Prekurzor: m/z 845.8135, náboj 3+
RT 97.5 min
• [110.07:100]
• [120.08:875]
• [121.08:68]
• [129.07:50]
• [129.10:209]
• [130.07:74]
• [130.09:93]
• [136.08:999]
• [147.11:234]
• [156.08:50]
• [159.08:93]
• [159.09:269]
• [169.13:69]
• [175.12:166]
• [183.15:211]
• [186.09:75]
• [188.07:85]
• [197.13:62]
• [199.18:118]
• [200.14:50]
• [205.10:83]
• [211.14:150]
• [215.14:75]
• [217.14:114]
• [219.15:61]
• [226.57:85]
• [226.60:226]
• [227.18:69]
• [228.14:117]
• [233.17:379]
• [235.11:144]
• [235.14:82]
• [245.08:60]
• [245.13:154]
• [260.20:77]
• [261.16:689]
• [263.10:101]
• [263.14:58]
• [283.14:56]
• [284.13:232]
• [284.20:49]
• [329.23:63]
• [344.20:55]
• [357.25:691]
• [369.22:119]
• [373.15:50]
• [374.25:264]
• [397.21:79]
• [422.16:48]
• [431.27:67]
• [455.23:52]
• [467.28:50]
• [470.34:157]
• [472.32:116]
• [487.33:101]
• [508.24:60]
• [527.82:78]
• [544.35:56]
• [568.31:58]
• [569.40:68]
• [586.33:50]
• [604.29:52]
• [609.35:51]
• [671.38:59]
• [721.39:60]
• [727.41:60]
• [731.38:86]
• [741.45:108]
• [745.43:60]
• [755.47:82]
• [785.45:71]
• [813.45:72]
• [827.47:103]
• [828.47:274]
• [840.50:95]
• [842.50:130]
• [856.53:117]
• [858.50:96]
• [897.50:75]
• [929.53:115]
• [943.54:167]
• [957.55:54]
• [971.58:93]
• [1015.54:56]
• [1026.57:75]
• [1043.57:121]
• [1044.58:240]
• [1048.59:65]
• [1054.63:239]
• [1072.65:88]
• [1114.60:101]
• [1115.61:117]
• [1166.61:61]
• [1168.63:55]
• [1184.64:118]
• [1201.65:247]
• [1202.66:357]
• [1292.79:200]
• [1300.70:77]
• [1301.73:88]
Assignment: FLILGGGSLLTYVSANSTGDVLPIK
Conf.: 99%
Formula: C117H191N27O35
Mass error: +7.5 ppm
Explained intensity: 57%
Cleavages seen: 20 of 24
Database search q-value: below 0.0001
Observed mass: 2534.419 Da
Residues whose order the peaks leave open: F1-L2, G6-S8, G19-D20
Peak assignments: 147.11 -> y1, 260.20 -> y2, 357.25 -> y3, 470.34 -> y4, 569.40 -> y5, 741.45 -> y7, 842.50 -> y8, 929.53 -> y9, 1043.57 -> y10, 1114.60 -> y11, 1201.65 -> y12, 1300.70 -> y13, 261.16 -> b2, 374.25 -> b3, 487.33 -> b4, 544.35 -> b5, 745.43 -> b8, 858.50 -> b9, 971.58 -> b10, 1072.65 -> b11, 129.10 -> y1-H2O, 130.09 -> y1-NH3, 727.41 -> b8-H2O, 840.50 -> b9-H2O, 1054.63 -> b11-H2O, 233.17 -> a2, 159.08 -> int(SA), 183.15 -> int(LP-CO), 186.09 -> int(AN), 197.13 -> int(LT-H2O), 199.18 -> int(LI-CO), 211.14 -> int(LP), 215.14 -> int(LT), 227.18 -> int(LI), 228.14 -> int(LGG), 235.14 -> int(YV-CO), 263.14 -> int(YV), 284.20 -> int(ILG), 120.08 -> F immonium, 136.08 -> Y immonium, 1115.61 -> y11 13C

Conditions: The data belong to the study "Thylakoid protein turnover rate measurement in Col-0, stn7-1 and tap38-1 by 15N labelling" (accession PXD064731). organism=Arabidopsis thaliana. Peptides were generated by digestion with trypsin. MS instrument: Orbitrap Exploris 240 | fragmentation: HCD.